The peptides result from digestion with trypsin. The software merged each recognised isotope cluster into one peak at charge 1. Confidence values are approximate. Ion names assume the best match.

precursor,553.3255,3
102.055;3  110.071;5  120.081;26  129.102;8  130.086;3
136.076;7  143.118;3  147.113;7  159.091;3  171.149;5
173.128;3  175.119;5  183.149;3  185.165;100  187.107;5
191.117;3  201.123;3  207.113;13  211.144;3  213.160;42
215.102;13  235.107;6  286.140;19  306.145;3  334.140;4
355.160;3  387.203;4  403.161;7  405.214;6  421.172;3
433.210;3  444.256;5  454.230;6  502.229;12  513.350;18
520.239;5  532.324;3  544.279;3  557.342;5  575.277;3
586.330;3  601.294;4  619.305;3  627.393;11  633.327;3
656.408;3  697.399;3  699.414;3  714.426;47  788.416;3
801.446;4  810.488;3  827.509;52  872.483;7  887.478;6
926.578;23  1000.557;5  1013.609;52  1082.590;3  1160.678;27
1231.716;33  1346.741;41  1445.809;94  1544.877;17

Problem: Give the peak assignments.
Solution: 147.113 y1, 513.350 y4, 627.393 y5, 714.426 y6, 827.509 y7, 926.578 y8, 1013.609 y9, 1160.678 y10, 1231.716 y11, 1346.741 y12, 1445.809 y13, 1544.877 y14, 213.160 b2, 129.102 y1-H2O, 130.086 y1-NH3, 697.399 y6-NH3, 810.488 y7-NH3, 185.165 a2, 173.128 internal-LS-CO, 183.149 internal-PL-CO, 187.107 internal-SV, 201.123 internal-LS, 207.113 internal-FS-CO, 211.144 internal-PL, 215.102 internal-VD, 235.107 internal-FS, 286.140 internal-VDA, 306.145 internal-AFS, 334.140 internal-DAF, 405.214 internal-AFSV, 421.172 internal-DAFS, 433.210 internal-VDAF, 120.081 F immonium

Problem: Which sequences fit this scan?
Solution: LVVDAFSVLSNPLRK
Confidence: 0.99
Close rivals: n/a

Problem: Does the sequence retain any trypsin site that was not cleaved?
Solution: The chain stayed uncut after R14, which makes 1.